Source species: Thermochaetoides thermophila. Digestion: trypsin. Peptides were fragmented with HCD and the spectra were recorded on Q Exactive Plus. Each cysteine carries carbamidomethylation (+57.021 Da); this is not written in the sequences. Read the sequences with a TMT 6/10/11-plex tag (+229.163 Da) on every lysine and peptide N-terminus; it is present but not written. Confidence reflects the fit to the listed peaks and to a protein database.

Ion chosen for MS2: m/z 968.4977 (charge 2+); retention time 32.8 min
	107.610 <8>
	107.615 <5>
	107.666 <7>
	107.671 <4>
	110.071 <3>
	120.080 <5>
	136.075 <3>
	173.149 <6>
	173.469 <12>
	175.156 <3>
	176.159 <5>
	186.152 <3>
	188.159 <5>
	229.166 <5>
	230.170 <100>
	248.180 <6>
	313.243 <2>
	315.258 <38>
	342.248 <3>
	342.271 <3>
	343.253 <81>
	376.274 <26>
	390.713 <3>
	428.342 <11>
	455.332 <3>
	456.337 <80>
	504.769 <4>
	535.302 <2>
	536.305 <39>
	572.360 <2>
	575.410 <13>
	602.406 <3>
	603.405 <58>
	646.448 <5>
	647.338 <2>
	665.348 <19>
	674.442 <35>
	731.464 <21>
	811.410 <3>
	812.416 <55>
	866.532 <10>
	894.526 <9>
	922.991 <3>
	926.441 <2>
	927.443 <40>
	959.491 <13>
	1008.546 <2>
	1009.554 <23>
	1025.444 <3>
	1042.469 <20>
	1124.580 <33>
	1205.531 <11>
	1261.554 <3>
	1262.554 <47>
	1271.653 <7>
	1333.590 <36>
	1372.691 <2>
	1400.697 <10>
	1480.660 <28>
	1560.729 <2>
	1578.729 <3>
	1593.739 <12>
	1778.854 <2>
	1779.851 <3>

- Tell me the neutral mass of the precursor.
  The value is 1934.981 Da, the product of (m/z − 1.00728) and 2.

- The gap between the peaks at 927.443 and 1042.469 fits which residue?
  The separation is 115.026, consistent with aspartate (D) at residue mass 115.027.

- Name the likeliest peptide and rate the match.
  LLFAGYDDFECK - near certain

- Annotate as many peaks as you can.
  120.080 [imm(F)] | 136.075 [imm(Y)] | 230.170 [intact tag] | 315.258 [a1] | 343.253 [b1] | 376.274 [y1] | 428.342 [a2] | 456.337 [b2] | 536.305 [y2] | 575.410 [a3] | 603.405 [b3] | 646.448 [a4] | 647.338 [y3-H2O] | 665.348 [y3] | 674.442 [b4] | 731.464 [b5] | 812.416 [y4] | 866.532 [a6] | 894.526 [b6] | 927.443 [y5] | 959.491 [parent-H2O++] | 1009.554 [b7] | 1025.444 [y6-NH3] | 1042.469 [y6] | 1124.580 [b8] | 1205.531 [y7] | 1262.554 [y8] | 1271.653 [b9] | 1333.590 [y9] | 1372.691 [a10] | 1400.697 [b10] | 1480.660 [y10] | 1560.729 [b11] | 1593.739 [y11]

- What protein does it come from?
  G protein beta subunit-like protein (CTHT_0026600, G0S6L1, Chaetomium thermophilum), residues 302 to 313.